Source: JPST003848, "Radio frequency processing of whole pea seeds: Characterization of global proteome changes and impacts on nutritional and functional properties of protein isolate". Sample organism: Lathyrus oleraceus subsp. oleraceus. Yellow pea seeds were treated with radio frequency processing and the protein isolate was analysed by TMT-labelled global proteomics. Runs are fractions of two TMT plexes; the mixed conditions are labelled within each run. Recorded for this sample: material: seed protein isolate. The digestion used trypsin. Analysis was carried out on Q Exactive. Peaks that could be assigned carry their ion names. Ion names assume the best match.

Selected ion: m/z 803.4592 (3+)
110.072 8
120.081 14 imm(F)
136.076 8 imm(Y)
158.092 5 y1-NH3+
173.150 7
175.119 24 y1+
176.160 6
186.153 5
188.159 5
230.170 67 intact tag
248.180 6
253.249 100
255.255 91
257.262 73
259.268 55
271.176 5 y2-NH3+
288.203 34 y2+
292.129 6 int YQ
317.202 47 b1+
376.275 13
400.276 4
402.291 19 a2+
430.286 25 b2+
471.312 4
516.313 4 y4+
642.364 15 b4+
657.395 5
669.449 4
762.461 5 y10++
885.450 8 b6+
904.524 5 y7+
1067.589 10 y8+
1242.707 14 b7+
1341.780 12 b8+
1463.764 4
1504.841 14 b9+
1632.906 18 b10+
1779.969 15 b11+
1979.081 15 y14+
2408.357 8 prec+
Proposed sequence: (+229.16)-SIPDQDK(+229.16)VYQFIVEIR (99%)
Modified residues: a TMT 6/10/11-plex tag on the N-terminus and a TMT 6/10/11-plex tag on K7; Elemental formula: C105[13C]8H180N24[15N]2O31; Calculated mass: 2407.3517 Da; Explained intensity: 50%; Backbone bonds with an ion: 12 of 15; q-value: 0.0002; From protein: Glutathione S-transferase (KIW84_010133, A0A9D4YMK6); Protein's organism: Pisum sativum; Neutral mass: 2407.356 Da